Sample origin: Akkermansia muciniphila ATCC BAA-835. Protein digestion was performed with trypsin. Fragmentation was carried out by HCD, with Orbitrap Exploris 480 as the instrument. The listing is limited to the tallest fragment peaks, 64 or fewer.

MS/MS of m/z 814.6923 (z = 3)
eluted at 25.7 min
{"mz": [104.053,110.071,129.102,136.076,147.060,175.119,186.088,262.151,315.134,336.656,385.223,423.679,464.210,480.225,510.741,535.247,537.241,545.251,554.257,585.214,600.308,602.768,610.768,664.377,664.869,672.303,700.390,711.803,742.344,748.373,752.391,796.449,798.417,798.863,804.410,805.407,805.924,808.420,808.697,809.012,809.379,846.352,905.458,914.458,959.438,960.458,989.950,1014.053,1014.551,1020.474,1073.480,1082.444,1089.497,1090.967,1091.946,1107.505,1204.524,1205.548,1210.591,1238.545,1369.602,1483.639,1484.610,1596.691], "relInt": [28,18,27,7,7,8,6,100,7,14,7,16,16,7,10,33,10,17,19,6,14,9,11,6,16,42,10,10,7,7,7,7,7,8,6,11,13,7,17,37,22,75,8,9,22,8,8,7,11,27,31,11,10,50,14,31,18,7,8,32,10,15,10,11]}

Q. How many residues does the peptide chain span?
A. Residues: 22.

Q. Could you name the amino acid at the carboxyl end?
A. Residue: arginine (R).

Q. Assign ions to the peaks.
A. y(1) 175.119 | y(2) 262.151 | y(4) 464.210 | y(5) 535.247 | y(6) 672.303 | y(6)++ 336.656 | y(7) 846.352 | y(7)++ 423.679 | y(8) 959.438 | y(8)++ 480.225 | y(9) 1073.480 | y(9)++ 537.241 | y(10) 1204.524 | y(10)++ 602.768 | y(12)++ 711.803 | b(6) 600.308 | b(8) 804.410 | b(9) 905.458 | b(10) 1020.474 | b(10)++ 510.741 | b(11) 1107.505 | b(11)++ 554.257 | b(12) 1238.545 | b(13) 1369.602 | b(14) 1483.639 | b(15) 1596.691 | b(15)++ 798.863 | b(18)++ 989.950 | b(20)++ 1090.967 | b(11)-H2O 1089.497 | b(11)-H2O++ 545.251 | b(12)-H2O++ 610.768 | b(20)-NH3++ 1082.444 | parent-H2O+++ 808.697 | parent-NH3+++ 809.012 | immonium M 104.053 | immonium H 110.071

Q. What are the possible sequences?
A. GTIRGDFGTDSMMNIC(+71.04)HASDSR - 0.90

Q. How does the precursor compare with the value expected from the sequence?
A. The calculated value is m/z 814.6913, and the resulting error is +1.2 ppm.